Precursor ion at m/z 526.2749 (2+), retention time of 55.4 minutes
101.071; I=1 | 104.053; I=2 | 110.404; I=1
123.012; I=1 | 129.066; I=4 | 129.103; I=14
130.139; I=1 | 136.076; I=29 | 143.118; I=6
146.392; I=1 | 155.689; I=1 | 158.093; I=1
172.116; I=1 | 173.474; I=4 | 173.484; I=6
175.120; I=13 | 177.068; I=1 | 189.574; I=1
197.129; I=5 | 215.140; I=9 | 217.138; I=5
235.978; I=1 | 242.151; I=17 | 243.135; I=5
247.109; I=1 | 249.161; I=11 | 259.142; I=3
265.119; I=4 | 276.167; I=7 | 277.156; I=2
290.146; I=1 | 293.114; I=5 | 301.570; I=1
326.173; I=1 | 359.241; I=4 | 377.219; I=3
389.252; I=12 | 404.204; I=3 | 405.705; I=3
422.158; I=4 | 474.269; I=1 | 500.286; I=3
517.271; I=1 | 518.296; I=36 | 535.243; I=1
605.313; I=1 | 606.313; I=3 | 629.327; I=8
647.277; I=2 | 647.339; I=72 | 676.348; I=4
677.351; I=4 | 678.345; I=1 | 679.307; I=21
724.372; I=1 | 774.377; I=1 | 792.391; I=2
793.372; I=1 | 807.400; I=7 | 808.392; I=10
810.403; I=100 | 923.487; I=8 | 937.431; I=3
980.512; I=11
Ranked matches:
1. AGLYEEITR (prob. 0.99)
Calculated monoisotopic mass: 1050.5346 Da
Intensity explained: 75%
Protein's organism: Nitratidesulfovibrio vulgaris
Order not fixed by the main ion series: none
Explained peaks: 175.120 y1; 276.167 y2; 389.252 y3; 518.296 y4; 647.339 y5; 810.403 y6; 405.705 y6^2+; 923.487 y7; 980.512 y8; 129.066 b2; 242.151 b3; 158.093 y1-NH3; 259.142 y2-NH3; 500.286 y4-H2O; 629.327 y5-H2O; 792.391 y6-H2O; 793.372 y6-NH3; 101.071 a2; 517.271 parent-H2O^2+; 197.129 int IT-H2O; 215.140 int IT; 243.135 int EI; 249.161 int LY-CO; 265.119 int YE-CO; 277.156 int LY; 293.114 int YE; 422.158 int YEE; 535.243 int LYEE; 136.076 imm(Y)

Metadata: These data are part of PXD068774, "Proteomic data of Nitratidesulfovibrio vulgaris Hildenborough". Source organism: Nitratidesulfovibrio vulgaris str. Hildenborough. Sample conditions: strain: Hildenborough DSM 644; material: whole cell pellet; treatment: no sulfamethoxazole; dose: 0 µM; medium: hydrogen, acetate, sulfate; time: day 31, late stationary phase; extract: tryptic digest of crude extract. Proteolytic enzyme: trypsin. Recorded with HCD fragmentation (instrument: Orbitrap Fusion).